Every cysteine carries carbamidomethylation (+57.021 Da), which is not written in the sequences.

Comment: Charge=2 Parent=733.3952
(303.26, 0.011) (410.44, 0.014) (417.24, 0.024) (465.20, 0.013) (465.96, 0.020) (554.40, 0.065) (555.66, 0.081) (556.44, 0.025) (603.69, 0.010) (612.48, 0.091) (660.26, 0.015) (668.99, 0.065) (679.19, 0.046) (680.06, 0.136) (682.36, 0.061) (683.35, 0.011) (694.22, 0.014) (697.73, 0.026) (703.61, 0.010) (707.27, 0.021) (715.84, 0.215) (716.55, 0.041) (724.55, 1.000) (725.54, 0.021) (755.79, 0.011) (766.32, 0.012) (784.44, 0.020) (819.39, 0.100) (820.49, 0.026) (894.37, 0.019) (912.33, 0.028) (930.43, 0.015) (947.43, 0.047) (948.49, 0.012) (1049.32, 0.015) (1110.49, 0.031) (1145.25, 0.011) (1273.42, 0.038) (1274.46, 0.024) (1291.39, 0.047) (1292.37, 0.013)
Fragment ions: 724.55 parent-H2O^2, 819.39 y6, 612.48 y9^2, 555.66 y8^2, 554.40 y4, 668.99 y10^2, 682.36 y5, 947.43 y7, 1110.49 y8, 912.33 b7, 820.49 y6 isotope, 417.24 y3, 784.44 b6, 894.37 b7-H2O, 948.49 y7 isotope, 766.32 b6-H2O, 683.35 y5 isotope, 303.26 y2
First choice: ELLYQHQHNKR
Match confidence: 99%
Theoretical neutral mass: 1464.7586 Da | Precursor error: +11.8 ppm | Share of listed intensity explained: 68% | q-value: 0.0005 | Protein match: Proteasome subunit beta type-1 (PBF1, O64464) | Protein positions: 76-86 | Species: Oryza sativa

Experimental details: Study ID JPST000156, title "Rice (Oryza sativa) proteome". Material from Oryza sativa was analysed. The sample: material: undifferentiated cultured cells; extract: tryptic digest; fraction: IEF fraction 5. Protease used: trypsin. The measurements were made on LTQ Orbitrap. Fragment masses are of low resolution, good to about 0.5 m/z.